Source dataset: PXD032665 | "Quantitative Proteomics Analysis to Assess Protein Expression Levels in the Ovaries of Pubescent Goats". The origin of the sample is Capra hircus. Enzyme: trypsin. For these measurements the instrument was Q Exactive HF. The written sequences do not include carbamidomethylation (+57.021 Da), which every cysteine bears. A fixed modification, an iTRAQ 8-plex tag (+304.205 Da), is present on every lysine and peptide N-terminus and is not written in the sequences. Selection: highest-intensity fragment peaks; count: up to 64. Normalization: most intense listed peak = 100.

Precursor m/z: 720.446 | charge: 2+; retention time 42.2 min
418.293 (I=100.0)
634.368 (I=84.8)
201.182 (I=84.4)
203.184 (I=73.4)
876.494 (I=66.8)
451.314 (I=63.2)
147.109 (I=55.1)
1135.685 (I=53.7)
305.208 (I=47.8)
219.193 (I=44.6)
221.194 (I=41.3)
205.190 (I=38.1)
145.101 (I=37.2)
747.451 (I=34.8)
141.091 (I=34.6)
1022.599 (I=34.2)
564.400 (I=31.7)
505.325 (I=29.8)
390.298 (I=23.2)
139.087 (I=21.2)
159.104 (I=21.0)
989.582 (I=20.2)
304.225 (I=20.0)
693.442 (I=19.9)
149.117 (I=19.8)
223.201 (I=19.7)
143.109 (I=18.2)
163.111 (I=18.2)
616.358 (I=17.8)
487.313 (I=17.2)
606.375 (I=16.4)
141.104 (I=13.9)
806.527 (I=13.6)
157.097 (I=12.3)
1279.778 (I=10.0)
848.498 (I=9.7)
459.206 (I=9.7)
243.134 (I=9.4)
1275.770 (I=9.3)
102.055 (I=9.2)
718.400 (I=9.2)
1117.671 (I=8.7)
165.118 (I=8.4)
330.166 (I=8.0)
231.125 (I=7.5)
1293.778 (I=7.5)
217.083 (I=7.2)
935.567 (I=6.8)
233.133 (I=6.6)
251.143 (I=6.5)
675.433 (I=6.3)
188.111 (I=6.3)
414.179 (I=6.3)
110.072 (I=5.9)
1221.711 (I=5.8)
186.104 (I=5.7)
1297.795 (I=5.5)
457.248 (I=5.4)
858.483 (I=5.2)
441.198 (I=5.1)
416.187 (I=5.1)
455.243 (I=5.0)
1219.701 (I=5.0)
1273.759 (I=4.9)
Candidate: ISEIELK [0.50]; else LSEIELK [0.50]
The sequence fits with Ile and with Leu.
Observed mass: 1438.877 Da
Annotated peaks (first sequence): 451.31: y1 +K, 564.40: y2 +L, 693.44: y3 +E, 806.53: y4 +I, 935.57: y5 +E, 1022.60: y6 +S, 418.29: b1 +I, 505.33: b2 +S, 634.37: b3 +E, 747.45: b4 +I, 876.49: b5 +E, 989.58: b6 +L, 675.43: y3-18, 487.31: b2-18, 616.36: b3-18, 858.48: b5-18, 390.30: a1, 606.38: a3, 848.50: a5, 217.08: internal-SE, 243.13: internal-EI, 330.17: internal-SEI, 459.21: internal-SEIE, 102.06: immonium E, 305.21: tag ion